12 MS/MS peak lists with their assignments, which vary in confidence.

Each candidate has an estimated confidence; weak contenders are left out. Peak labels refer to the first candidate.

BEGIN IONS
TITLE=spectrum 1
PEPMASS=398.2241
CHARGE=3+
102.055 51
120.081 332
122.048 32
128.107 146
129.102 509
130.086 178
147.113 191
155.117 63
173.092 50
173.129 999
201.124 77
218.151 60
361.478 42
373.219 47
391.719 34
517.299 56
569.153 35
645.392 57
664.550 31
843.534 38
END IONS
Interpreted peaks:
mz,ion
147.113,y1
218.151,y2
517.299,y5
645.392,y6
201.124,b2
129.102,y1-18
130.086,y1-17
173.129,a2
102.055,imm. E
120.081,imm. F
Candidates, best first: {"SIEAFKADLAK": 0.99}
Theoretical neutral mass: 1191.6499 Da; Share of listed intensity explained: 83%; Protein: Ribosome-recycling factor (frr, Q0KA19); Protein positions: 17-27

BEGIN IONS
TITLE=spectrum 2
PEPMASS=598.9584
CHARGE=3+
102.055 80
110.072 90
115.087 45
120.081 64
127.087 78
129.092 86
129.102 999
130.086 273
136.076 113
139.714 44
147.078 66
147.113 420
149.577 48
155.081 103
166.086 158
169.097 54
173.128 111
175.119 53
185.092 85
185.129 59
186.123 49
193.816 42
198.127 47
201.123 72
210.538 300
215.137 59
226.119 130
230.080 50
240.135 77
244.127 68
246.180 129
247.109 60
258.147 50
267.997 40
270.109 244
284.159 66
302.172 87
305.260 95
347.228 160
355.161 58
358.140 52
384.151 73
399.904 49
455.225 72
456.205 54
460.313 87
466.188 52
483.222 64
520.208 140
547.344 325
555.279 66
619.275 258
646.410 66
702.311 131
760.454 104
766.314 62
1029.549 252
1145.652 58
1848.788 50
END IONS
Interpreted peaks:
mz,ion
147.113,y1
246.180,y2
347.228,y3
460.313,y4
547.344,y5
646.410,y6
760.454,y7
1029.549,y10
244.127,b2
520.208,b4
619.275,b5
766.314,b6
129.102,y1-18
130.086,y1-17
226.119,b2-18
355.161,b3-18
456.205,b4-64
555.279,b5-64
702.311,b6-64
270.109,internal PGD
284.159,internal SIT-18
302.172,internal SIT
384.151,internal PGDN
483.222,internal PGDNV
102.055,imm. E
Candidates, best first: {"DKEM(+15.99)VM(+15.99)PGDNVSITVK": 0.99}
Theoretical neutral mass: 1793.8539 Da; Share of listed intensity explained: 63%; Protein: Elongation factor Tu (tuf1, Q0K5Z9); Protein positions: 349-364

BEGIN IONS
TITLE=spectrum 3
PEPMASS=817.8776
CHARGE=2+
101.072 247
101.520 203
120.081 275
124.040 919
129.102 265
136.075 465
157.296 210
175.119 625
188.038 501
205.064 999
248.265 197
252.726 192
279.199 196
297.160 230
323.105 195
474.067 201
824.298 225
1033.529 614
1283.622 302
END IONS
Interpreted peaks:
mz,ion
175.119,y1
1033.529,y10
1283.622,y12
205.064,b2
101.072,imm. Q
120.081,imm. F
136.075,imm. Y
Candidates, best first: {"GM(+15.99)FSYSGLTSAQVDR": 0.90}
Theoretical neutral mass: 1633.7406 Da; Share of listed intensity explained: 50%; Protein: Aminotransferase (tyrB1, Q0KCH9); Protein positions: 348-362

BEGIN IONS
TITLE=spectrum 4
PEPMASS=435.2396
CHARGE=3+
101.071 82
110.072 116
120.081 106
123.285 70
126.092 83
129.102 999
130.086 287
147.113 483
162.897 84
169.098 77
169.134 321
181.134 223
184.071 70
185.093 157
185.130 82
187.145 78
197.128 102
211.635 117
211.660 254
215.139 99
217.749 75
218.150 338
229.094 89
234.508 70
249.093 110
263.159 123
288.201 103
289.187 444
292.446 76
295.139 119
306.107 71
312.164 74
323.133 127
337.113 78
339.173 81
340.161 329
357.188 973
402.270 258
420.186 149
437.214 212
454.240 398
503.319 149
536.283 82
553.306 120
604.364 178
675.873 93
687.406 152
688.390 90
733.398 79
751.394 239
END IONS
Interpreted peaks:
mz,ion
147.113,y1
218.150,y2
289.187,y3
402.270,y4
503.319,y5
604.364,y6
751.394,y7
357.188,b3
454.240,b4
553.306,b5
129.102,y1-18
130.086,y1-17
687.406,y7-64
733.398,y7-18
339.173,b3-18
340.161,b3-17
437.214,b4-17
536.283,b5-17
169.134,internal PV-28
185.130,internal IA
187.145,internal TI-28
197.128,internal PV
215.139,internal TI
229.094,internal NN
Candidates, best first: {"KNNPVM(+15.99)TTIAAK": 0.99}
Theoretical neutral mass: 1302.6966 Da; Share of listed intensity explained: 70%; Protein: C-type cytochrome (H16_A3451, Q0K652); Protein positions: 191-202

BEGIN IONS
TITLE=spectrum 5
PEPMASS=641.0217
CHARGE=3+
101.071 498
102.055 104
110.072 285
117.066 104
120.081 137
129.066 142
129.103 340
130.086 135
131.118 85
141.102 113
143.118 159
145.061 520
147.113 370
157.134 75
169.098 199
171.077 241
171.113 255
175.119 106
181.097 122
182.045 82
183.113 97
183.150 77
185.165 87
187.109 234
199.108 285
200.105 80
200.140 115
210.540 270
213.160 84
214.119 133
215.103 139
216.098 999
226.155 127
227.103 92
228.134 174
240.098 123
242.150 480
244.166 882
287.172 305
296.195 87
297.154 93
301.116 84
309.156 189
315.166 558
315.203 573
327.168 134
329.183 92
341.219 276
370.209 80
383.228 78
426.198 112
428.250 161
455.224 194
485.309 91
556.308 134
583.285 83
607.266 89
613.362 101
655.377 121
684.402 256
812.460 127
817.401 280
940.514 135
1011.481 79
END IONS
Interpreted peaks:
mz,ion
147.113,y1
244.166,y2
315.203,y3
485.309,y5
613.362,y6
684.402,y7
812.460,y8
940.514,y9
145.061,b2
216.098,b3
315.166,b4
428.250,b5
556.308,b6
655.377,b7
129.103,y1-18
130.086,y1-17
226.155,y2-18
297.154,b4-18
117.066,a2
287.172,a4
129.066,internal GA
141.102,internal AP-28
143.118,internal AV-28
169.098,internal AP
171.113,internal AV
181.097,internal PT-18
185.165,internal VL-28
199.108,internal PT
200.140,internal QV-28
213.160,internal VL
228.134,internal QV
242.150,internal LQ
309.156,internal PTQ-18
327.168,internal PTQ
341.219,internal VLQ
370.209,internal AQAV
455.224,internal PTQQ
583.285,internal PTQQQ
101.071,imm. Q
Candidates, best first: {"SGAVLQVPTQQQAQAVAPK": 0.99}
Theoretical neutral mass: 1920.0429 Da; Share of listed intensity explained: 75%; Protein: Pilus assembly protein FimV (fimV, Q0K8H2); Protein positions: 278-296

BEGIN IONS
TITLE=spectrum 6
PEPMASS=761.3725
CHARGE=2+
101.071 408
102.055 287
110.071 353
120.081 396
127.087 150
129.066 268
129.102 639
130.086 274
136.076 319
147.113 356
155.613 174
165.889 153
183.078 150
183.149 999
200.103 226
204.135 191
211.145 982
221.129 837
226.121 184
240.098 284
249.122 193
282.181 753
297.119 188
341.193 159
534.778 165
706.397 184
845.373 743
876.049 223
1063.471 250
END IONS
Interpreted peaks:
mz,ion
147.113,y1
204.135,y2
341.193,y3
845.373,y7
1063.471,y9
249.122,b2
129.102,y1-18
130.086,y1-17
221.129,a2
282.181,internal PLA
102.055,imm. E
110.071,imm. H
120.081,imm. F
136.076,imm. Y
Candidates, best first: {"TFPLAFPEDYHGK": 0.99}
Theoretical neutral mass: 1520.7300 Da; Share of listed intensity explained: 55%; Protein: Trigger factor (tig, Q0KBK5); Protein positions: 224-236

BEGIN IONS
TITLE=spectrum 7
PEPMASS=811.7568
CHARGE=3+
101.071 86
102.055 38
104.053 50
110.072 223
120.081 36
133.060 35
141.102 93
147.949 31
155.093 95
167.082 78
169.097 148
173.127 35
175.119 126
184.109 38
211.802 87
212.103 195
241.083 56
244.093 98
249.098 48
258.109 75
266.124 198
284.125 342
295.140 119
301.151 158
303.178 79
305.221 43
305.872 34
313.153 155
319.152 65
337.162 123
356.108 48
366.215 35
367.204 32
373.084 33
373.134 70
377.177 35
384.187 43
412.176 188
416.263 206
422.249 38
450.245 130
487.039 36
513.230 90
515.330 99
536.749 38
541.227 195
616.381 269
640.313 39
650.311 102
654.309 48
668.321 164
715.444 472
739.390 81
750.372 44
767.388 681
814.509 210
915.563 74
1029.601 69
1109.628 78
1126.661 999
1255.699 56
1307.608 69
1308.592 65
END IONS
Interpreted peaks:
mz,ion
175.119,y1
303.178,y2
416.263,y3
515.330,y4
616.381,y5
715.444,y6
814.509,y7
915.563,y8
1029.601,y9
1126.661,y10
1255.699,y11
266.124,b2
337.162,b3
450.245,b4
668.321,b6
767.388,b7
1307.608,b12
654.309,b12^2+
1109.628,y10-17
249.098,b2-17
319.152,b3-18
650.311,b6-18
750.372,b7-17
422.249,a4
739.390,a7
141.102,internal PA-28
169.097,internal PA
184.109,internal PN-28
212.103,internal PN
244.093,internal DQ
258.109,internal QE
284.125,internal PAD
295.140,internal PNT-18
313.153,internal PNT
373.134,internal DQE
541.227,internal PADQE
101.071,imm. Q
102.055,imm. E
104.053,imm. M
110.072,imm. H
Candidates, best first: {"HQAISMVPADQEPNTVVTVLQR": 0.99}
Theoretical neutral mass: 2432.2482 Da; Share of listed intensity explained: 83%; Protein: Protein GrpE (grpE, Q0KCJ3); Protein positions: 145-166

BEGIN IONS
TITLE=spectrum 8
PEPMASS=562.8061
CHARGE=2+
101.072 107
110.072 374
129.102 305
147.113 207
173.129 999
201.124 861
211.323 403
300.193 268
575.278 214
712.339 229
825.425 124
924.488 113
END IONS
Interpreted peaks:
mz,ion
147.113,y1
575.278,y6
712.339,y7
825.425,y8
924.488,y9
201.124,b2
300.193,b3
129.102,y1-18
173.129,a2
101.072,imm. Q
110.072,imm. H
Candidates, best first: {"TVVLHGGQADK": 0.99}
Theoretical neutral mass: 1123.5986 Da; Share of listed intensity explained: 90%; Protein: Acyl-CoA dehydrogenase (H16_A1068, Q0KCR2); Protein positions: 147-157

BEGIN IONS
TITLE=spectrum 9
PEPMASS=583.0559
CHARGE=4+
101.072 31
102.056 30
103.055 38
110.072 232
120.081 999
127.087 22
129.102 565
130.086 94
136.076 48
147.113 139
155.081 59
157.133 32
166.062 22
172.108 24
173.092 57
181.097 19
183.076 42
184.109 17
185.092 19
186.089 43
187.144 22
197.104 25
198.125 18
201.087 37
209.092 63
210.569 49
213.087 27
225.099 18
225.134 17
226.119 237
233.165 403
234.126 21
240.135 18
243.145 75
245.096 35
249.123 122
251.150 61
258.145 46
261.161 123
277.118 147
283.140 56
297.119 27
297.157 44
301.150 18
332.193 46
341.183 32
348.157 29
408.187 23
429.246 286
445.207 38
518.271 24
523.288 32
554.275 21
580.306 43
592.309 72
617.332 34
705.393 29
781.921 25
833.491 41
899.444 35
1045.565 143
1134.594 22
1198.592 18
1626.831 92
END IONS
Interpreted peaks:
mz,ion
147.113,y1
332.193,y3
429.246,y4
592.309,y5
705.393,y6
833.491,y7
1045.565,y9
523.288,y9^2+
1626.831,y14
261.161,b2
129.102,y1-18
130.086,y1-17
258.145,y2-17
233.165,a2
127.087,internal PG-28
155.081,internal PG
173.092,internal EA-28
183.076,internal EA-18
185.092,internal PD-28
186.089,internal AN
197.104,internal SH-28
201.087,internal EA
213.087,internal PD
225.099,internal SH
243.145,internal NK
245.096,internal PM(+15.99)
249.123,internal FE-28
277.118,internal FE
283.140,internal PGQ
341.183,internal PDK
348.157,internal FEA
617.332,internal PDKIY
101.072,imm. Q
102.056,imm. E
110.072,imm. H
120.081,imm. F
136.076,imm. Y
Candidates, best first: {"IFEANKPM(+15.99)LSHPDKIYPGQK": 0.90}
Theoretical neutral mass: 2328.1936 Da; Share of listed intensity explained: 81%; Protein: Potassium binding protein Kbp (lysM, Q0KCT9); Protein positions: 141-160

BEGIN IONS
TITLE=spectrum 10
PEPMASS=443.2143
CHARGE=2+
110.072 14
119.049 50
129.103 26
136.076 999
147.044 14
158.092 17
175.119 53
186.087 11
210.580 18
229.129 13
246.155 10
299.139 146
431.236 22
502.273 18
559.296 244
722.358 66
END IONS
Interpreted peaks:
mz,ion
175.119,y1
246.155,y2
431.236,y4
502.273,y5
559.296,y6
722.358,y7
158.092,y1-17
229.129,y2-17
299.139,a2
186.087,internal AN
136.076,imm. Y
Candidates, best first: {"YYGAANAR": 0.99}
Theoretical neutral mass: 884.4141 Da; Share of listed intensity explained: 93%

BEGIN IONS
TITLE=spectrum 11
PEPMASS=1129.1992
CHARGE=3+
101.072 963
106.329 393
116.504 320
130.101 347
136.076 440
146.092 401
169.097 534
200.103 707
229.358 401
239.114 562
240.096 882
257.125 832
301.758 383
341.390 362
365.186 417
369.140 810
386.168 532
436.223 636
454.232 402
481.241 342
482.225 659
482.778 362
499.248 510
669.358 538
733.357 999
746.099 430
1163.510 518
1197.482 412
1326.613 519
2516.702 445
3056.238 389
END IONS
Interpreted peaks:
mz,ion
365.186,y3
436.223,y4
733.357,y7
1326.613,y13
257.125,b2
386.168,b3
499.248,b4
669.358,y7-64
239.114,b2-18
240.096,b2-17
369.140,b3-17
481.241,b4-18
482.225,b4-17
101.072,a1
169.097,internal PA
200.103,internal AQ
136.076,imm. Y
Candidates, best first: {"QQEIFAQTM(+15.99)QQLQAAAQQYSTAGNPAEAM(+15.99)AK": 0.60}

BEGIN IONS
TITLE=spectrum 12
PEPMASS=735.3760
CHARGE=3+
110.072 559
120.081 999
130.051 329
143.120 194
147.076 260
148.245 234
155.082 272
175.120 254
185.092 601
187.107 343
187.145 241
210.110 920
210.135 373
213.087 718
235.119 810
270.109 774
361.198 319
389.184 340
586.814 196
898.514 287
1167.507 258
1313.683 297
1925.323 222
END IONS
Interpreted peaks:
mz,ion
175.120,y1
361.198,y2
898.514,y7
213.087,b2
270.109,b3
185.092,a2
155.082,internal PG
235.119,internal PH
110.072,imm. H
120.081,imm. F
Candidates, best first: {"DPGFAAVPHAVDEPVIVEWR": 0.90}
Theoretical neutral mass: 2203.1062 Da; Share of listed intensity explained: 57%; Protein: DUF1688 family protein (H16_B1596, Q0K0U3); Protein positions: 358-377

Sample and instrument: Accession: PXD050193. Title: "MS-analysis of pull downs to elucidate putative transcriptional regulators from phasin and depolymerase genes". The sample was obtained from Cupriavidus necator H16. Digestion enzyme: trypsin. Which instrument? Q Exactive HF. The peak lists were processed by MaxQuant, which moves fragments of known charge to their 1+ m/z.